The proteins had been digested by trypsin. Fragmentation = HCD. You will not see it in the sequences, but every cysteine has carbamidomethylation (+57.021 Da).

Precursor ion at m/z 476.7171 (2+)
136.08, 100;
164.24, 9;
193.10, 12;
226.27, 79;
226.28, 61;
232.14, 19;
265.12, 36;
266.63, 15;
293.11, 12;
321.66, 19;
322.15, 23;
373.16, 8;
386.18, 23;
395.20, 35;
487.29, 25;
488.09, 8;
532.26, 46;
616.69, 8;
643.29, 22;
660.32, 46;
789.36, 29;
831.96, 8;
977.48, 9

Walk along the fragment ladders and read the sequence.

In neutral form, the 2+ precursor at m/z 476.7171 has a mass of 951.420 Da.

Beginning at water plus a proton (19.018), read the y ions from the C-terminus:
y2 232.14: +213.12 = maybe G + R, or N + V; order not shown
y3 395.20: +163.06 = Y
y4 532.26: +137.06 = H
y5 660.32: +128.06 = Q
y6 789.36: +129.04 = E
Last y ion to MH+: 163.07 = Y

These steps get as far as YEQHY<gap 213.12>, leaving the gaps open.

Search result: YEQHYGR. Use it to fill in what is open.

GR weighs 213.123, for the gap of 213.12.
Total: 951.420 Da calculated, 951.420 Da from the precursor.

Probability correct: 99%
What each peak is: 232.14 y2, 395.20 y3, 532.26 y4, 266.63 y4 2+, 660.32 y5, 789.36 y6, 293.11 b2, 643.29 y5-NH3, 322.15 y5-NH3 2+, 386.18 y6-H2O 2+, 265.12 a2, 136.08 Imm-Y